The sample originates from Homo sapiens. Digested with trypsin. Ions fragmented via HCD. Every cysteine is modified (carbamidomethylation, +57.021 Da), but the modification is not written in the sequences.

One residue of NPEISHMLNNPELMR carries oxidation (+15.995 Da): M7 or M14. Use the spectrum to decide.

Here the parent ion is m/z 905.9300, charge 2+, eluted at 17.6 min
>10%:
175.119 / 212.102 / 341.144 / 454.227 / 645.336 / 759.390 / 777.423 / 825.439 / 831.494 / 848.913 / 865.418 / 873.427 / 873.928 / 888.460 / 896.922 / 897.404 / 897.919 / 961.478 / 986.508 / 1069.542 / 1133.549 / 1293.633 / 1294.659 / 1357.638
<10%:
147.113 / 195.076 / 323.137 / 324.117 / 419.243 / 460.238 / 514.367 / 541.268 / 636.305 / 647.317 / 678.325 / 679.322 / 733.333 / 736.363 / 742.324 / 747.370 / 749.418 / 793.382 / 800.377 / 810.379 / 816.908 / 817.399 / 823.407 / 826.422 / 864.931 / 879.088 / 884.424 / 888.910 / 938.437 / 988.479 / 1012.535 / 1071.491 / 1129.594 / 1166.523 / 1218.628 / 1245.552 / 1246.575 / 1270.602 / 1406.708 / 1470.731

There is a fit between y6 at 759.390, y7 at 873.427 and y8 at 986.508 and M7, and none between y6 at 759.390, y7 at 873.427 and y8 at 986.508 and M14. NPEISHM(ox)LNNPELMR, with M7 as the site.

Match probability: 99%
Ions assigned:
175.119  y1
195.076  b2-NH3
212.102  b2
323.137  b3-H2O
324.117  b3-NH3
341.144  b3
419.243  y3
454.227  b4
541.268  b5
645.336  y5
647.317  y11-CH4SO^2
678.325  b6
679.322  y11^2
759.390  y6
800.377  y13^2
810.379  b14-NH3^2
816.908  y14-CH4SO^2
848.913  y14^2
873.427  y7
873.928  prec-CH4SO^2
896.922  prec-H2O^2
897.404  prec-NH3^2
938.437  b8
986.508  y8
988.479  b9-CH4SO
1069.542  y9-CH4SO
1133.549  y9
1166.523  b10
1245.552  b11-H2O
1246.575  b11-NH3
1270.602  y10
1293.633  y11-CH4SO
1357.638  y11
1470.731  y12